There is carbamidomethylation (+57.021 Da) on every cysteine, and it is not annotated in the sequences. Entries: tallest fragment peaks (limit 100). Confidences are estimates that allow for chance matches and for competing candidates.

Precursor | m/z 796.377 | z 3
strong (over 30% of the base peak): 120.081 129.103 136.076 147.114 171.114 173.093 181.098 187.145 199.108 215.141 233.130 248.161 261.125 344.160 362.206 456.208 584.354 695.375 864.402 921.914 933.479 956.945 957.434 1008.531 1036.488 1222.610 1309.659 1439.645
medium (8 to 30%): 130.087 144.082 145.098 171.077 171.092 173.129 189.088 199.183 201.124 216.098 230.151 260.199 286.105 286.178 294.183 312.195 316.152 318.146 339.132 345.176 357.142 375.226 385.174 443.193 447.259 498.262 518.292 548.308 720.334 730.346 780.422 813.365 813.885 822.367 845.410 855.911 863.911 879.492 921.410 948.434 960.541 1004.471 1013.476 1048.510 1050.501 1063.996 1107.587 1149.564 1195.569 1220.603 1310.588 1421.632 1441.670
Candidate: YPTIADTSVEDFDHTFSVNTK
Probability: 0.99
Calculated mass: 2386.0965 Da | Intensity explained: 64% | Protein: NADPH-dependent aldehyde reductase-like protein, chloroplastic (At3g03980, Q9SQR4) | Protein positions: 119-139 | Measured neutral mass: 2386.109 Da
Labelled peaks:
120.081: F immonium
129.103: y1-H2O
130.087: y1-NH3
136.076: Y immonium
147.114: y1
171.077: int. TS-H2O
171.114: int. PT-CO
173.093: y3-NH3^2
181.098: int. PT-H2O
187.145: int. TI-CO
189.088: int. TS
199.108: int. PT
215.141: int. TI
216.098: int. NT
230.151: y2-H2O
233.130: a2
248.161: y2
261.125: b2
286.178: int. TIA
294.183: int. PTI-H2O
312.195: int. PTI
316.152: int. SVE
344.160: b3-H2O
345.176: y3-NH3
362.206: y3
548.308: y5
695.375: y6
720.334: y12^2
813.365: y14^2
863.911: y15^2
921.410: y16^2
921.914: y16^2 13C
933.479: y8
948.434: y17-NH3^2
956.945: y17^2
1004.471: b18-H2O^2
1013.476: b18^2
1048.510: y9
1063.996: y19^2
1195.569: y10
1310.588: y11
1421.632: y12-H2O
1439.645: y12

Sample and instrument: Sample species: Arabidopsis thaliana. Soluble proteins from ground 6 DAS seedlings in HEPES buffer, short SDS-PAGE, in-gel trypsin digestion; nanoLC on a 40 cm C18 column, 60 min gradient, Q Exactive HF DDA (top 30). Recorded for this sample: strain: Col-0; genotype: wild type; material: seedlings (cotyledons); treatment: lincomycin; time: 6 days after sowing; extract: soluble protein fraction. Proteins were cut into peptides with trypsin.